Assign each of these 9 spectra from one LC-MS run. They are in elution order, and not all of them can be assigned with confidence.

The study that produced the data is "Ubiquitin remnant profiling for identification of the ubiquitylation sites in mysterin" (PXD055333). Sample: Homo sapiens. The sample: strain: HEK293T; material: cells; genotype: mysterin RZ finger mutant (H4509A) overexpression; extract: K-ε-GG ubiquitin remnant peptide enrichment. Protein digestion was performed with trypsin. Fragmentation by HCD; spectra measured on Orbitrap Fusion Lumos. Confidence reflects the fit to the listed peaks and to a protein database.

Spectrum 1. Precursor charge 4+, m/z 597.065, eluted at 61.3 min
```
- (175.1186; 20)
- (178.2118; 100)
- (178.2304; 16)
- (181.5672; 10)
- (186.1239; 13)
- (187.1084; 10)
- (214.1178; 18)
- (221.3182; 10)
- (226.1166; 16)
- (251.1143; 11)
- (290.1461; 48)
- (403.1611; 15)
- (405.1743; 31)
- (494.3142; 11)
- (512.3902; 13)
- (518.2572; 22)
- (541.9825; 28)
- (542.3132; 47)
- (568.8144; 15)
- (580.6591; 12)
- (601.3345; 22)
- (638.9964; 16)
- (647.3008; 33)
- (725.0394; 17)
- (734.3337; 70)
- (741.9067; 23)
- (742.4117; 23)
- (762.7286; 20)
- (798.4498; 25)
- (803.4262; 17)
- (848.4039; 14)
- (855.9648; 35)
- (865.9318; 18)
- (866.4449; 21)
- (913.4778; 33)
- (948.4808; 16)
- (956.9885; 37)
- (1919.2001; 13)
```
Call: VNVDKVLERDQK[GG]LSELDDR
Estimated probability: 0.75
Also possible: VNVDK[GG]VLERDQKLSELDDR (0.25)
Localization is not certain.
Assignments (first sequence): 734.3337 y(6), 290.1461 y(2), 647.3008 y(5), 405.1743 y(3), 518.2572 y(4), 762.7286 y(18)^3, 175.1186 y(1), 865.9318 y(13)^2, 214.1178 b(2), 186.1239 a(2), 251.1143 y(4)-NH3^2

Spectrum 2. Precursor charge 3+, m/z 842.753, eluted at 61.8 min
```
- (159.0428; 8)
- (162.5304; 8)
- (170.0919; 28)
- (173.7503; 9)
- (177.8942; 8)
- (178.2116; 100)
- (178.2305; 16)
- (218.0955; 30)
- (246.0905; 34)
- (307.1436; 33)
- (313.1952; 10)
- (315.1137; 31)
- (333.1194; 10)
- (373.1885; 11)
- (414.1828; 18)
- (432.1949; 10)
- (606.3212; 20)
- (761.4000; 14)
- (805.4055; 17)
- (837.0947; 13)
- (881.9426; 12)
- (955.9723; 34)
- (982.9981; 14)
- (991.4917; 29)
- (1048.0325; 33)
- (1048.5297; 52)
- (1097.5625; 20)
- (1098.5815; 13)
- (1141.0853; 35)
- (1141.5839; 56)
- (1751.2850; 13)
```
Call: NMSVIAHVDHGK[GG]STLTDSLVC[Carbamidomethyl]K
Estimated probability: 0.90
Theoretical neutral mass: 2525.2366 Da; Organism: Homo sapiens; Residues the ladder does not order: N1-M2, H7-D17, S18-V20, C21-K22
Assignments: 1141.5839 y(20)^2 M+1, 1048.5297 y(18)^2 M+1, 1141.0853 y(20)^2, 246.0905 b(2), 955.9723 y(16)^2, 1048.0325 y(18)^2, 307.1436 y(2), 315.1137 b(3)-H2O, 218.0955 a(2), 991.4917 y(17)^2, 606.3212 y(5), 1097.5625 y(19)^2, 414.1828 b(4)-H2O, 373.1885 int. LVC[Carbamidomethyl], 432.1949 b(4), 333.1194 b(3)

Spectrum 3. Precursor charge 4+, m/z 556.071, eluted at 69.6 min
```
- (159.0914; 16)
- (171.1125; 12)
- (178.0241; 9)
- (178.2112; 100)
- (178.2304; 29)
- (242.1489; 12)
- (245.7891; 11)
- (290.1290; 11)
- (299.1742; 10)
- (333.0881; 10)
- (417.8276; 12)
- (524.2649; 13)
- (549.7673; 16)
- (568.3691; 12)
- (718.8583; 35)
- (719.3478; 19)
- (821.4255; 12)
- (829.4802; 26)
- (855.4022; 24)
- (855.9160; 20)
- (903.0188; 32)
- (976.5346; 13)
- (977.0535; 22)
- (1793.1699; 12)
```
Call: VAVFFGGLSIKKDEEVLK[GG]K
Estimated probability: 0.20
Also possible: VAVFFGGLSIKK[GG]DEEVLKK (0.20); VAVFFGGLSIK[GG]KDEEVLKK (0.20)
Localization is not certain.
Assignments (first sequence): 903.0188 y(15)^2, 829.4802 y(14)^2, 976.5346 y(16)^2, 171.1125 b(2)

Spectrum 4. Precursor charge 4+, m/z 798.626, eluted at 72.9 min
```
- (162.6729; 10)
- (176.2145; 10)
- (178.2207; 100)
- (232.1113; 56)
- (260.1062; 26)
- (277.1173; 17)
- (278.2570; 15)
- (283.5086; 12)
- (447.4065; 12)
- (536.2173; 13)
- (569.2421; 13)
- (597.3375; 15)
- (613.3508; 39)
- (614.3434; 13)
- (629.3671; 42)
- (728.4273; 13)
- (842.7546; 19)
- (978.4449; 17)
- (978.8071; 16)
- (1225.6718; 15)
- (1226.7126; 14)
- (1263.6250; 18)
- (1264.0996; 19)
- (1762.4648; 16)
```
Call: C[Carbamidomethyl]VFEMPNENDKLNDMEPSK[GG]AVPLNASK
Estimated probability: 0.60
Assignments: 232.1113 a(2), 629.3671 y(6), 613.3508 y(11)^2, 260.1062 b(2), 1225.6718 y(11), 597.3375 int. PSK[GG]AV, 536.2173 b(4), 728.4273 y(7)

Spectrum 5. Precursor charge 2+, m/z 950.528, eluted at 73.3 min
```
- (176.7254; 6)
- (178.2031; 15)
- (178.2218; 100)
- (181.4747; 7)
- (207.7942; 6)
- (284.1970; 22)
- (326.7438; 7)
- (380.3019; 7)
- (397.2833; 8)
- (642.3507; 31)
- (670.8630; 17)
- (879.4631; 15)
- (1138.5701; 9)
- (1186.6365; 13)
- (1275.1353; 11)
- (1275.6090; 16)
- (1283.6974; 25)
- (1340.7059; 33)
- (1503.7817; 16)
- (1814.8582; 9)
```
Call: GILLYGPPGC[Carbamidomethyl]GK[GG]TLLAR
Estimated probability: 0.90
Theoretical neutral mass: 1899.0400 Da; Organism: Homo sapiens; Residues the ladder does not order: G1-L3, P8-R17
Assignments: 1340.7059 y(12), 642.3507 y(11)^2, 1283.6974 y(11), 284.1970 b(3), 670.8630 y(12)^2, 1503.7817 y(13), 1186.6365 y(10), 397.2833 b(4)

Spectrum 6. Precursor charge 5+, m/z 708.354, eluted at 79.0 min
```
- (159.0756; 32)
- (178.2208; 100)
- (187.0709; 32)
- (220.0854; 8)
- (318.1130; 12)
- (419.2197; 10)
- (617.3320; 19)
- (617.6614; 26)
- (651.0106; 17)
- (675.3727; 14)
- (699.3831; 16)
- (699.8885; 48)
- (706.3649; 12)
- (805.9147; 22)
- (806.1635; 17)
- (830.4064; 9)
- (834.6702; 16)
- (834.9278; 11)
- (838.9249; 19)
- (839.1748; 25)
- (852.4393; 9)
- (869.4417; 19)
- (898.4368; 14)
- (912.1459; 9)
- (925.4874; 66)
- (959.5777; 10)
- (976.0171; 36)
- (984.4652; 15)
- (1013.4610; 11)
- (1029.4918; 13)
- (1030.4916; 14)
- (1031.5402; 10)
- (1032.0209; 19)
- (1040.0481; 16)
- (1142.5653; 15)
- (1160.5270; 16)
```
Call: GEMMDLQHGSLFLQTPKIVADK[GG]DYSVTANSK
Estimated probability: 0.55
Also possible: GEMMDLQHGSLFLQTPK[GG]IVADKDYSVTANSK (0.35)
Localization is not certain.
Organism: Homo sapiens
Assignments (first sequence): 925.4874 y(16)^2, 976.0171 y(17)^2, 187.0709 b(2), 159.0756 a(2), 617.6614 y(16)^3 M+1, 617.3320 y(16)^3, 869.4417 y(8), 651.0106 y(17)^3, 1040.0481 y(18)^2, 984.4652 y(9), 318.1130 b(3), 706.3649 y(7), 1031.5402 y(18)-NH3^2, 419.2197 y(4)

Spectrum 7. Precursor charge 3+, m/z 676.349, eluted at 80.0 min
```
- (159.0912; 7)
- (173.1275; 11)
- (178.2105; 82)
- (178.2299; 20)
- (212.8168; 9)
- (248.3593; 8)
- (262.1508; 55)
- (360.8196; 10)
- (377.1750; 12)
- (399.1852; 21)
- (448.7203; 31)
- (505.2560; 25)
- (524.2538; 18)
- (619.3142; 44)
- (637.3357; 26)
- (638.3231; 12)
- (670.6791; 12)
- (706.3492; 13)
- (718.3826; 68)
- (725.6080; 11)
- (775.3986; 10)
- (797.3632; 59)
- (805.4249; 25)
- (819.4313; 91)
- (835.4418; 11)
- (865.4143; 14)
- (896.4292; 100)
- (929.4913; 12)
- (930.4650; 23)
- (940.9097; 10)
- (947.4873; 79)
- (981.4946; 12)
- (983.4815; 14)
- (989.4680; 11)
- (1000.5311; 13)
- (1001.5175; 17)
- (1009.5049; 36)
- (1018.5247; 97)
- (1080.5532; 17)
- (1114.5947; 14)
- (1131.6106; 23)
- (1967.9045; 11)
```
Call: SLHDALC[Carbamidomethyl]VLAQTVK[GG]DSR
Estimated probability: 0.99
Theoretical neutral mass: 2026.0266 Da; Organism: Homo sapiens; Residues the ladder does not order: S1-A5, S16-R17
Assignments: 896.4292 b(8), 1018.5247 y(8), 819.4313 y(6), 947.4873 y(7), 718.3826 y(5), 797.3632 b(7), 262.1508 y(2), 619.3142 y(4), 1009.5049 b(9), 448.7203 b(8)^2, 637.3357 b(6), 505.2560 b(9)^2, 1131.6106 y(9), 930.4650 y(7)-NH3, 399.1852 b(7)^2, 524.2538 b(5), 1080.5532 b(10), 1001.5175 y(8)-NH3, 1114.5947 y(9)-NH3, 1000.5311 y(8)-H2O, 929.4913 y(7)-H2O, 670.6791 p-NH3^3, 377.1750 y(3), 173.1275 a(2)

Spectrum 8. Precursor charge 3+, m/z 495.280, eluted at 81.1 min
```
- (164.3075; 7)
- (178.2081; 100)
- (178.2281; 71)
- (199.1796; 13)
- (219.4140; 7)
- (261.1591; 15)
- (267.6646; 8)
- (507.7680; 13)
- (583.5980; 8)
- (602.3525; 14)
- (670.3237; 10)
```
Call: SPK[GG]GWLVDLLNK
Estimated probability: 0.45
Also possible: SPK[GG]GWLVDLINK (0.45)
I/L variants: identical fragment masses.
Assignments (first sequence): 261.1591 y(2), 602.3525 y(5), 670.3237 b(5)

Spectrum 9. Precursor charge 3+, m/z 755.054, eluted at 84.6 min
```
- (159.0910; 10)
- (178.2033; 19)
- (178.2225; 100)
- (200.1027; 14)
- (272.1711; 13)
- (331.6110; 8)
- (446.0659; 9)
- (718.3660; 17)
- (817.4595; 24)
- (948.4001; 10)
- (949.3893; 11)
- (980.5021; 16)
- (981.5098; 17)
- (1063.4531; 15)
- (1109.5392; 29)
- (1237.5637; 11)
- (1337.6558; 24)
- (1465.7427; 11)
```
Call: AGAASLDVIQEVEYVK[GG]EEAK
Estimated probability: 0.85
Theoretical neutral mass: 2262.1380 Da; Organism: Homo sapiens; Residues the ladder does not order: A1-A3, A4-Q10, E11-V12, Y14-V15, K16-K20
Assignments: 1109.5392 y(8), 1337.6558 y(10), 718.3660 y(5), 981.5098 y(7) M+1, 980.5021 y(7), 200.1027 b(3)